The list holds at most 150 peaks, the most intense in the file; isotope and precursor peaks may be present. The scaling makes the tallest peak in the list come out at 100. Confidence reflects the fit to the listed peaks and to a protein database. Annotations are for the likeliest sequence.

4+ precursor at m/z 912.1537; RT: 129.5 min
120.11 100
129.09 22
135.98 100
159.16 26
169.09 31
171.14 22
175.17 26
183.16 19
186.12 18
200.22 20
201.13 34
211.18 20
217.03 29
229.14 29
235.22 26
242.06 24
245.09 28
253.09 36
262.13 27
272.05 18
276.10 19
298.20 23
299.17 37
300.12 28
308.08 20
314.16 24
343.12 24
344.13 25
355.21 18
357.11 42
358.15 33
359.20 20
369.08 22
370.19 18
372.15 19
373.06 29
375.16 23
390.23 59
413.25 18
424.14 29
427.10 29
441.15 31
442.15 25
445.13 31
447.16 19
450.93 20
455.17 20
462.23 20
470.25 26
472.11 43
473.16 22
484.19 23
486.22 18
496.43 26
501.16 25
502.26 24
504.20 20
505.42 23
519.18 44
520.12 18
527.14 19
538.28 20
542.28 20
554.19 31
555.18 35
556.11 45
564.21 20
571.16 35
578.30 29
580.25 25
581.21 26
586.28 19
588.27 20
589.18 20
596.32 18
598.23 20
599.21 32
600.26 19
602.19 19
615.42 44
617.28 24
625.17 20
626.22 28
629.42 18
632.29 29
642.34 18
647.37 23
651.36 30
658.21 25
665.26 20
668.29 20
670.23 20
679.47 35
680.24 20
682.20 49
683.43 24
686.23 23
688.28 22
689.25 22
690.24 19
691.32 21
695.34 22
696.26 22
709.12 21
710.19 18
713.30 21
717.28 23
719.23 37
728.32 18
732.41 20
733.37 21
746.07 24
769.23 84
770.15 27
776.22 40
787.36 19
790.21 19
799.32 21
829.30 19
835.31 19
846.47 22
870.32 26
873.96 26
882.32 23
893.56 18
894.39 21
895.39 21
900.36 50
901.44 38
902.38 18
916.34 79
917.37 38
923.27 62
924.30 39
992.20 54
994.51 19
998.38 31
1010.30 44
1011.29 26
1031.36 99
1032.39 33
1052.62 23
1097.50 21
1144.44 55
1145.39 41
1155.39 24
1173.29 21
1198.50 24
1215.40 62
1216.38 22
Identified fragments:
* 262.13 = y2+
* 390.23 = y3+
* 519.18 = y4+
* 682.20 = y5+
* 769.23 = y6+
* 916.34 = y7+
* 1031.36 = y8+
* 1144.44 = y9+
* 1215.40 = y10+
* 253.09 = b2+
* 441.15 = b4+
* 556.11 = b5+
* 719.23 = b6+
* 776.22 = b7+
* 923.27 = b8+
* 462.23 = b8++
* 1010.30 = b9+
* 651.36 = b12++
* 873.96 = b16++
* 245.09 = y2-NH3+
* 372.15 = y3-H2O+
* 373.06 = y3-NH3+
* 501.16 = y4-H2O+
* 1198.50 = y10-NH3+
* 1155.39 = b10-H2O+
* 1173.29 = b10+ or y20++
* 120.11 = imm. F
* 135.98 = imm. Y
* 520.12 = y4+ isotope
* 770.15 = y6+ isotope
* 917.37 = y7+ isotope
* 924.30 = b8+ isotope
* 1011.29 = b9+ isotope
* 1032.39 = y8+ isotope
* 1145.39 = y9+ isotope
* 1216.38 = y10+ isotope
Proposed peptide: HDTSDYGFSYGAGLQFNPMENVALDFSYEQSR (99%)
PTMs: none | Calculated monoisotopic mass: 3644.5790 Da | Explained intensity: 36% | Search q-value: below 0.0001 | Order not shown by the fragments: H1-D2, T3-S4, Y10-A12, G13-F16, N17-V22, S31-R32

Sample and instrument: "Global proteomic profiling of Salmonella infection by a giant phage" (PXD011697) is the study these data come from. Sample: Salmonella phage SPN3US. Recorded for this sample: material: cells; medium: M9CA medium with glucose. The protease used was trypsin. The measurements were made on Orbitrap Fusion Lumos. Fragments were measured at unit resolution, so match them within 0.5 m/z.